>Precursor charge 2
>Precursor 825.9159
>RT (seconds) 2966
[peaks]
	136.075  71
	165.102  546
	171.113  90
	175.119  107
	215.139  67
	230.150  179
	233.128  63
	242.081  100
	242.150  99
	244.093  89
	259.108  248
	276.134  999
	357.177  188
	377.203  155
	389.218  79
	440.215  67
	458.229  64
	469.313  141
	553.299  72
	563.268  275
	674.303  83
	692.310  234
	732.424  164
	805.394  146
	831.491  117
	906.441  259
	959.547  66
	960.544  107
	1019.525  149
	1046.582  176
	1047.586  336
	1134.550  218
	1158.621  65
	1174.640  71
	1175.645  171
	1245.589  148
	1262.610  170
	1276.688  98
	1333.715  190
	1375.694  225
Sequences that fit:
#1 FQIQDITIEGETKE	confident
Modifications: none; Elemental formula: C72H115N17O27; Calculated monoisotopic mass: 1649.8148 Da; Precursor error: +1.5 ppm; Matched intensity: 55%; Backbone bonds with an ion: 9 of 13; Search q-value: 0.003; Peptide ends: one end was not made by the enzyme; Order not fixed by the main ion series: F1-Q2, G10-E11, T12-E14
What each peak is:
IT internal 215.139
TK internal 230.150
QI internal 242.150
QD internal 244.093
b2-NH3 259.108
b2 276.134
IQD internal 357.177
y3 377.203
b3 389.218
y5 563.268
y6-H2O 674.303
y6 692.310
y7 805.394
y8 906.441
y9 1019.525
y10 1134.550
y11-NH3 1245.589
y11 1262.610

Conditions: The peptides result from digestion with trypsin. Acquisition was done on Orbitrap Fusion Lumos.